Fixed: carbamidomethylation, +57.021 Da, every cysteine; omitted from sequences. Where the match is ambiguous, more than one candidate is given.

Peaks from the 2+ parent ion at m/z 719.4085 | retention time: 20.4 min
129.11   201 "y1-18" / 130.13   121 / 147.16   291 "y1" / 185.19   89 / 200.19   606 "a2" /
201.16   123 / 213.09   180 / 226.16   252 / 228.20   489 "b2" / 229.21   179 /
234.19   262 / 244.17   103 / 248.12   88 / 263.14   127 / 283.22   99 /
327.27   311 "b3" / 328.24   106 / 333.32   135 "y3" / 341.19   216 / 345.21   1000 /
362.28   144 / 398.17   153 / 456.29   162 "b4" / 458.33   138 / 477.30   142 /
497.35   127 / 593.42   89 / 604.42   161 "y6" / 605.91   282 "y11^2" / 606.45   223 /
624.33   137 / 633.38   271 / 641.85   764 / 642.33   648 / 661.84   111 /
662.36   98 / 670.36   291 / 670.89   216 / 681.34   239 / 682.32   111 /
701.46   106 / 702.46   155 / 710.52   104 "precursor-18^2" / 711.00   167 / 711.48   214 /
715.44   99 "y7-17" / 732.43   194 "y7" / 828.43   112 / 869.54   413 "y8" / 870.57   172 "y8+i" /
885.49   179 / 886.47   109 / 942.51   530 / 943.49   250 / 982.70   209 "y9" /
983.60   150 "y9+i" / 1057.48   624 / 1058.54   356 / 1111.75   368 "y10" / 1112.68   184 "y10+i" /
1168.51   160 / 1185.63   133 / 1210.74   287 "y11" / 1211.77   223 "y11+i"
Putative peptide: NIVELHQGTISVK (confident)
Error: +2.6 ppm
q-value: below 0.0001
From protein: Histidine kinase (Nmar_0189, A9A1W4)
Location: 564-576
Protein's organism: Nitrosopumilus maritimus

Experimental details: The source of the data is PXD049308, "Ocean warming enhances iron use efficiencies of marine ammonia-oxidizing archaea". Material from Nitrosopumilus maritimus SCM1 was analysed. Conditions of this sample: strain: SCM1; material: whole cells; medium: trace metal clean medium with 1 mM ammonia. Enzymatic digestion was performed using trypsin. What were the spectra measured on? Orbitrap Fusion. Fragments were measured at unit resolution, so match them within 0.5 m/z.